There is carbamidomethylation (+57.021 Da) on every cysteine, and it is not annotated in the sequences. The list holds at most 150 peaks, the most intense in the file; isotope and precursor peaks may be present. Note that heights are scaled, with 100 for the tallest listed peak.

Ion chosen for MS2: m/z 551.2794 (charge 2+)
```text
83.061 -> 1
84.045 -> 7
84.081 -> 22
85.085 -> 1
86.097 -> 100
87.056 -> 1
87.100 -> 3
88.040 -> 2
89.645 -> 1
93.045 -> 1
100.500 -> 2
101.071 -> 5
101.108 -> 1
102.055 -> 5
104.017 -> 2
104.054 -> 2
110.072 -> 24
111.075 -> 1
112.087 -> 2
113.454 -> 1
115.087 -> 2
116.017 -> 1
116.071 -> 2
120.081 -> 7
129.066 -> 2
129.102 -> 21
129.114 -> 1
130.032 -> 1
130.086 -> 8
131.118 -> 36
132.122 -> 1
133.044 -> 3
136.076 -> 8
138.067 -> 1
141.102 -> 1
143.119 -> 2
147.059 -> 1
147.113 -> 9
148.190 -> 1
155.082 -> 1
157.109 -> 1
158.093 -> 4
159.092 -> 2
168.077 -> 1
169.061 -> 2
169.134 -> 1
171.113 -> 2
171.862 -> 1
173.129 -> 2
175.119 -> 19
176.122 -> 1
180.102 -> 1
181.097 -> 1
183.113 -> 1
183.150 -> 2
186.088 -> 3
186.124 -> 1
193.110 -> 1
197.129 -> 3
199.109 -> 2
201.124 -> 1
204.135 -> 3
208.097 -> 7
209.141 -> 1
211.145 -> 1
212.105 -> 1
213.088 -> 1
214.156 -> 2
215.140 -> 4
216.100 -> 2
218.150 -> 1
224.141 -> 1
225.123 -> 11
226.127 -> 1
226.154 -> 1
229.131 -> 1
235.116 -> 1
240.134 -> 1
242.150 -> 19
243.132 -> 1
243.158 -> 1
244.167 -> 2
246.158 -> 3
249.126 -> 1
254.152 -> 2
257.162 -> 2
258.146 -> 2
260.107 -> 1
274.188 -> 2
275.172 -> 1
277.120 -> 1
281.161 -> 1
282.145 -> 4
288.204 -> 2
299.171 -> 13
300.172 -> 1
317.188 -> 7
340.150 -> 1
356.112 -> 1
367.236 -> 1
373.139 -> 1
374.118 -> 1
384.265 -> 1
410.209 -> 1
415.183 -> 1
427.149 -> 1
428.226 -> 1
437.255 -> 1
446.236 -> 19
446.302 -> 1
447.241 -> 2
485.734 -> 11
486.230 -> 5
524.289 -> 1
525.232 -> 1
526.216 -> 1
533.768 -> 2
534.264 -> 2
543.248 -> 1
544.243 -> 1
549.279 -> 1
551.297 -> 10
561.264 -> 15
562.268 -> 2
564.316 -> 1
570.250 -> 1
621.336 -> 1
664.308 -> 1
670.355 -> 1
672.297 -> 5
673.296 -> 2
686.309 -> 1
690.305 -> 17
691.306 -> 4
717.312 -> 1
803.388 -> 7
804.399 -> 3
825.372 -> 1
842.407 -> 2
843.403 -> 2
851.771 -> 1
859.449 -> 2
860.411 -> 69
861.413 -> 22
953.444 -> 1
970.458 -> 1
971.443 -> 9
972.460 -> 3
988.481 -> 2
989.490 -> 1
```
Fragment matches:
immonium L/I 86.10
y8 860.41
y8 iso1 861.41
y1 175.12
y4 446.24
b2 242.15
y6 690.31
y5 561.26
b3 299.17
y9-H2O++ 485.73
b2-NH3 225.12
y9-NH3 971.44
y7 803.39
immonium E-H2O 84.05
immonium Q 101.07
y6-H2O 672.30
immonium E 102.06
y6 iso1 691.31
y1-NH3 158.09
b3-NH3 282.15
int LE-CO 215.14
immonium L/I iso1 87.10
int QG 186.09
y2 246.16
a2 214.16
y5 iso1 562.27
int GL-CO 143.12
immonium D 88.04
int GL 171.11
y4 iso1 447.24
y8-H2O 842.41
immonium R-NH3 112.09
y6-H2O iso1 673.30
y4-H2O 428.23
y5-H2O 543.25
int LE 243.13
y2-NH3 229.13
b3 iso1 300.17
y1 iso1 176.12
b2-NH3 iso1 226.13
immonium R 129.11
b2-H2O 224.14
y9-H2O 970.46
int EDE-H2O 356.11
b3-H2O 281.16
int EDE 374.12
y1-H2O 157.11
int GLED 415.18
ID: LQGLEDEAAR
Match probability: 99%
Mods: none
Molecular formula: C45H76N14O18
Precursor mass error: -1.8 ppm
Intensity explained: 59%
Bonds covered: 7 of 9
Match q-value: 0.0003
Organism: Trichuris suis
Measured neutral mass: 1100.544 Da
Order not fixed by the main ion series: L1-Q2, E7-A8

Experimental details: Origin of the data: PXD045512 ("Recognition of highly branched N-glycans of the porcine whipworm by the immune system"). Sample species: Trichuris suis. Proteolysis was carried out with trypsin. For these measurements the instrument was Q Exactive.